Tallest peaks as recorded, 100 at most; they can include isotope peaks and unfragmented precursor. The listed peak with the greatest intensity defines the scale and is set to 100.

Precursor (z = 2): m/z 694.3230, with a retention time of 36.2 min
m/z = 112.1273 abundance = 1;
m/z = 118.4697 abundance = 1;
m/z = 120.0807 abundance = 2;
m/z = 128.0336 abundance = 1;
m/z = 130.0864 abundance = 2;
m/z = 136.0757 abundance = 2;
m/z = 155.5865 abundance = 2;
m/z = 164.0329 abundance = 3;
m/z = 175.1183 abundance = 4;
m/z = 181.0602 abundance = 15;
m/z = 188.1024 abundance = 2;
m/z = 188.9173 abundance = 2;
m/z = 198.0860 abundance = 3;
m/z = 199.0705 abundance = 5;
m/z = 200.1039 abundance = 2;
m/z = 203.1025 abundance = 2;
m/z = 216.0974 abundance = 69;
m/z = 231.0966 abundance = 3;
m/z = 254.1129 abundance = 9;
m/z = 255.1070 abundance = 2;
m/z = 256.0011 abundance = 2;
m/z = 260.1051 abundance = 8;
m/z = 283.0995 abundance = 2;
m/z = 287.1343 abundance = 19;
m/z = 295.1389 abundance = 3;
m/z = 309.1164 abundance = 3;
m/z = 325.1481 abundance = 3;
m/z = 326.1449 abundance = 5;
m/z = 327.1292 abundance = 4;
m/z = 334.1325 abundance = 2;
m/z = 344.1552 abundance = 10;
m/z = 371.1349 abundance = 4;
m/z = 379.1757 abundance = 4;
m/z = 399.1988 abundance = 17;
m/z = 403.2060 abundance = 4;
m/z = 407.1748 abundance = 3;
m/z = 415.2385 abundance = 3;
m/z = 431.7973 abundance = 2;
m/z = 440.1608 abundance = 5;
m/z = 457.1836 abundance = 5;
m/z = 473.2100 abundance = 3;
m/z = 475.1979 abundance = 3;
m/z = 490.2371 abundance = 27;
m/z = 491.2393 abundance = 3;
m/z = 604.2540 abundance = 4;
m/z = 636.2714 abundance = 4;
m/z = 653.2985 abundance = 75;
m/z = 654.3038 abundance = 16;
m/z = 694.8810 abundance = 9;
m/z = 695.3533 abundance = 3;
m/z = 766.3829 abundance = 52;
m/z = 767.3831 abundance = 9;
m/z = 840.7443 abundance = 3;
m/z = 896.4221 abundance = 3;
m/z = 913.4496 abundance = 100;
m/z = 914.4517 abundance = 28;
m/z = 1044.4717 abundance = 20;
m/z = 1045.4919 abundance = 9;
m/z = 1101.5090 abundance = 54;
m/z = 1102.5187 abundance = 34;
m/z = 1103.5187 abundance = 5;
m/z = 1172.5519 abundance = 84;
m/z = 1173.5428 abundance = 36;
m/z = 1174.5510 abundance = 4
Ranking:
1. SQAGMFIYSNNR	firm, 99%
Monoisotopic mass: 1386.6350 Da; Precursor mass error: -2.6 ppm; From protein: MORC family CW-type zinc finger protein 1 (MORC1, Q86VD1); Residues: 364-375
Ions assigned: 175.12 [y1], 403.21 [y3], 490.24 [y4], 653.30 [y5], 766.38 [y6], 913.45 [y7], 1101.51 [y9], 1172.55 [y10], 216.10 [b2], 287.13 [b3], 344.16 [b4], 475.20 [b5], 473.21 [y4-NH3], 636.27 [y5-NH3], 896.42 [y7-NH3], 198.09 [b2-H2O], 199.07 [b2-NH3], 326.14 [b4-H2O], 327.13 [b4-NH3], 457.18 [b5-H2O], 604.25 [b6-H2O], 188.10 [a2], 200.10 [internal-QA], 260.11 [internal-AGM], 407.17 [internal-AGMF], 120.08 [immonium F], 136.08 [immonium Y], 491.24 [y4 M+1], 654.30 [y5 M+1], 767.38 [y6 M+1], 914.45 [y7 M+1], 1102.52 [y9 M+1], 1103.52 [y9 M+2]

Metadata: Sample: Homo sapiens. Digestion was done with trypsin. Note that fragmentation was by HCD.